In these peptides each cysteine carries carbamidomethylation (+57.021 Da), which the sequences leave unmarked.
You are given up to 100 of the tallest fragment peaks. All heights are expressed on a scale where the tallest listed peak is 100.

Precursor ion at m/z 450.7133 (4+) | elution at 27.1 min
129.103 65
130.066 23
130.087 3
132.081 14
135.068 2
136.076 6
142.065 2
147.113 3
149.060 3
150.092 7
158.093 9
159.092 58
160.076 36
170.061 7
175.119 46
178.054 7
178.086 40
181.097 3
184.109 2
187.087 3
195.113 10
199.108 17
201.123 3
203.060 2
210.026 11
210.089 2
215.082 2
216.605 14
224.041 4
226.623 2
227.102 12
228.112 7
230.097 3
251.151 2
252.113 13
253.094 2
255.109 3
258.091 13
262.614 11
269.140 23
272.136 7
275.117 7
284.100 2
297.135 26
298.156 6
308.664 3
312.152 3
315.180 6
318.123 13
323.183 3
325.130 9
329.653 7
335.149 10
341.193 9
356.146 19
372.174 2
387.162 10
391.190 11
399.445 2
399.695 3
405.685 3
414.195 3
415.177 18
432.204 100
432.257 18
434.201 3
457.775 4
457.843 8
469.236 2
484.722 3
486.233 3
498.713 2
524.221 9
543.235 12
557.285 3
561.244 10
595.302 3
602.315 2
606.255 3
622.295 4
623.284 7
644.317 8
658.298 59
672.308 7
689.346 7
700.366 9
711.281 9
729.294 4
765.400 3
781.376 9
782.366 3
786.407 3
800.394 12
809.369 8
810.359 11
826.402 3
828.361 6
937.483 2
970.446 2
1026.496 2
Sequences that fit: {"[+42.0106]-YHDRDVWKPEPCR": "99%"}
Modifications: acetylation on the N-terminus; Chemical formula: C79H114N24O23S; Precursor error: +1.8 ppm; Protein: Collagen alpha-1(I) chain (COL1A1, P02452); Residues: 47-59; Stretches of unproven order: H2-D5, W7-K8
Identified fragments: 432.204 (y3) | 658.298 (y5) | 159.092 (immonium W) | 175.119 (y1) | 178.086 (a1) | 356.146 (b5-H2O(2+)) | 415.177 (y3-NH3) | 199.108 (PE-CO internal) | 216.605 (y3(2+)) | 318.123 (y2-NH3) | 258.091 (PC internal) | 227.102 (PE internal) | 543.235 (y4-H2O) | 810.359 (b6-H2O) | 335.149 (y2) | 387.162 (DRD internal) | 561.244 (y4) | 524.221 (HDRD internal) | 325.130 (b2-H2O) | 711.281 (b5-H2O) | 158.093 (y1-NH3) | 272.136 (DR internal) | 329.653 (y5(2+)) | 828.361 (b6) | 315.180 (WK internal) | 136.076 (immonium Y) | 729.294 (b5) | 230.097 (PC-CO internal) | 486.233 (DRDV internal) | 414.195 (y3-H2O) | 399.695 (y12(4+) isotope) | 405.685 (b6-H2O(2+)) | 557.285 (RDVW internal) | 498.713 (b7-H2O(2+)) | 253.094 (HD internal) | 399.445 (y12(4+))

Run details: Taxonomy: Homo sapiens. Extracellular vesicles isolated from the culture of Merkel cell carcinoma cell lines; proteins digested and analysed by LC-MS/MS on a Q Exactive. Conditions of this sample: health: Merkel cell carcinoma; material: extracellular vesicles (exosomes) from cell culture; strain: MCC26. The digesting enzyme was trypsin. Ions fragmented via HCD.